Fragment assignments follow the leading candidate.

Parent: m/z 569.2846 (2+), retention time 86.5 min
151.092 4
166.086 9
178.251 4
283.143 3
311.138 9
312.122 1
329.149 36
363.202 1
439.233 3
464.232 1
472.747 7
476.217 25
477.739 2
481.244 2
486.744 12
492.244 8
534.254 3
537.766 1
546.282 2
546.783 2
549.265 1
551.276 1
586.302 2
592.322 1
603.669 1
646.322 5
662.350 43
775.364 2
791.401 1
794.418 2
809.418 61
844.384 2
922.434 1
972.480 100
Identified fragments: 972.480 -> b8 | 809.418 -> b7 | 662.350 -> b6 | 329.149 -> y2 | 476.217 -> y3 | 486.744 -> b8++ | 311.138 -> y2-H2O | 166.086 -> y1 | 492.244 -> b4 | 646.322 -> y5 | 481.244 -> int. GLFY | 775.364 -> y6 | 477.739 -> b8-H2O++ | 549.265 -> b5 | 791.401 -> b7-H2O | 363.202 -> b3 | 922.434 -> y7
Candidate: KSFEGLFYF 99%
Molecular formula: C58H76N10O14
Calculated mass: 1136.5542 Da
Bonds covered: 7 of 8
Organism: Homo sapiens
Precursor neutral mass: 1136.555 Da
Residues the ladder does not order: K1-S2

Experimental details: Origin (species): Homo sapiens. The workflow contained no protease digestion step. Fragmentation technique: CID.